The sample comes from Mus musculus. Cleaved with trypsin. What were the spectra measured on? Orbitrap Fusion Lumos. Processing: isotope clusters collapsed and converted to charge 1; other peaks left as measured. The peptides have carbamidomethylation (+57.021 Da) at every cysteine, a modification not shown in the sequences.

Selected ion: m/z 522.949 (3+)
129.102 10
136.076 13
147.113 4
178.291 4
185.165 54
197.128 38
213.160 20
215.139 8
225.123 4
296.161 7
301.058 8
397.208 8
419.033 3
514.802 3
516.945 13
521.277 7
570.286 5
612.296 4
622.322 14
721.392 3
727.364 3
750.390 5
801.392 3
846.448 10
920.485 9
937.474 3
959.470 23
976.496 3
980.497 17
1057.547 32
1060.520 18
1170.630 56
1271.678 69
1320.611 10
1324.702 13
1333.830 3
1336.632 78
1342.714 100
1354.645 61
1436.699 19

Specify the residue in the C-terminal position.
Lysine, written K.

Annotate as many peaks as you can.
147.113 y1; 521.277 y4; 622.322 y5; 721.392 y6; 920.485 y8; 1057.547 y9; 1170.630 y10; 1271.678 y11; 1342.714 y12; 225.123 b2; 296.161 b3; 397.208 b4; 846.448 b8; 129.102 y1-H2O; 1324.702 y12-H2O; 197.128 a2; 516.945 precursor-H2O^3; 215.139 internal TL

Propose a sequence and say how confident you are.
[Gln->pyro-Glu]-QIATLHAQVTDMKK (prob. 0.99)

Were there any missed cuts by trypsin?
Missed cleavages: 1; C-terminal to K13.

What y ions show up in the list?
y1, y4, y5, y6, y8, y9, y10, y11 and y12.

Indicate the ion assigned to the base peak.
The peak at m/z 1342.714 comes from y12, that is, the last 12 residues (ATLHAQVTDMKK), charge 1+.

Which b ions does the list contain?
b2, b3, b4 and b8.